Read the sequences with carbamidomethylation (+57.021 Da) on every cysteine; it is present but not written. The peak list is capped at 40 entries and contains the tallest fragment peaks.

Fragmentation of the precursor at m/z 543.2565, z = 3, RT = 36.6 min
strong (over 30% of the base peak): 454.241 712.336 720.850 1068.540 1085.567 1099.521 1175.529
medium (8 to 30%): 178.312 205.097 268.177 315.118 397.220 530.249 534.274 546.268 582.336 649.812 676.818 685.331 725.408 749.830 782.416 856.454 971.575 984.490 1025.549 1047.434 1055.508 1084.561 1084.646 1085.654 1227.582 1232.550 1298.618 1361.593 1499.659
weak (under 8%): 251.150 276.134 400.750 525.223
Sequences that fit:
  LHEGKAEMADQAAAW - high, 99%
Modified residues: none | Chemical formula: C70H106N20O23S | Monoisotopic mass: 1626.7460 Da | Precursor mass error: +1.0 ppm | Intensity explained: 60% | Bond coverage: 12 of 14 | Taxon: Homo sapiens
Marked peaks: 205.10: y1, 251.15: b2, 268.18: c2, 276.13: y2, 397.22: c3, 454.24: c4, 530.25: z5, 546.27: y5, 582.34: c5, 649.81: c12 2+, 676.82: b13 2+, 685.33: c13 2+, 712.34: b14 2+, 720.85: c14 2+, 749.83: z14 2+, 782.42: c7, 984.49: c9, 1047.43: z10, 1099.52: c10, 1175.53: z11, 1227.58: c11, 1232.55: z12, 1298.62: c12, 1361.59: z13, 1499.66: z14+H

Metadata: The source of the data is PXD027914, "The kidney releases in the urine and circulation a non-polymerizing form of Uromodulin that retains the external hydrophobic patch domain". Biological source: Homo sapiens. Sample conditions: method: Orbitrap Fusion Lumos, chymotrypsin digest, EThcD. The sample was digested using chymotrypsin. Which fragmentation method? EThcD.